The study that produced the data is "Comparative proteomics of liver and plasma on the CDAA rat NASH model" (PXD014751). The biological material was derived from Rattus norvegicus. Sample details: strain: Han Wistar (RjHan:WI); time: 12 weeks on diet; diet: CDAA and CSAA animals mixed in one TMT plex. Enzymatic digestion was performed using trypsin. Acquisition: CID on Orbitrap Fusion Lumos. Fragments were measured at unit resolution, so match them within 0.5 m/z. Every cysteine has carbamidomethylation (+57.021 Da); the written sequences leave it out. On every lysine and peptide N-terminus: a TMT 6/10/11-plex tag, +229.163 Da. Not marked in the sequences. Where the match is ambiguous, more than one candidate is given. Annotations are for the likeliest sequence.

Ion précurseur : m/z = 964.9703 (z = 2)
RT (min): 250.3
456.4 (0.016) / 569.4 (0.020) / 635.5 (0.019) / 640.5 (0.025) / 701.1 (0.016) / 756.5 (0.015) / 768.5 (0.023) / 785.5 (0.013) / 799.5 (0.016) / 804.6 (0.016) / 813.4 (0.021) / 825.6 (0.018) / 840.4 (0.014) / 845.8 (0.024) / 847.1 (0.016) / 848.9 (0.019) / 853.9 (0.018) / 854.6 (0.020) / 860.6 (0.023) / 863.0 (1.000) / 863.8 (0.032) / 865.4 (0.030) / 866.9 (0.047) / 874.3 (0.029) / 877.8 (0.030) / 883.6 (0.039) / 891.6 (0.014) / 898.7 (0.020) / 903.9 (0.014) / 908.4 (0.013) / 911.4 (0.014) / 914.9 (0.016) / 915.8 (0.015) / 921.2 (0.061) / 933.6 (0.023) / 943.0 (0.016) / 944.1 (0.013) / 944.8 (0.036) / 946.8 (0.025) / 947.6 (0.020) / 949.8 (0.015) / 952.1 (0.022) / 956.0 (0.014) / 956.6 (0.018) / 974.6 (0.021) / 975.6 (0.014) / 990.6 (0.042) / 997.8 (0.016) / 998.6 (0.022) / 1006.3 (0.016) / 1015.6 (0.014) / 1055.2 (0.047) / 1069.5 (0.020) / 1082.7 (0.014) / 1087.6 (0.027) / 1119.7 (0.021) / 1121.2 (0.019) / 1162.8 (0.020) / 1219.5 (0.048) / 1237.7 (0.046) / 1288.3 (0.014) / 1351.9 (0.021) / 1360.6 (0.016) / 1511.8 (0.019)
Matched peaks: 1069.5 y8 | 569.4 b3 +LLL | 640.5 b4 +A | 860.6 b6 +GY | 1237.7 b9 +DDF | 1351.9 b10 +N
Plausible peptides:
1. LLLAGYDDFNCNVW: strong, 90%
Modifications: only the fixed ones; Calculated mass: 1927.9341 Da; Mass error: -4.2 ppm; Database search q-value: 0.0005; Specificity: one end was not made by the enzyme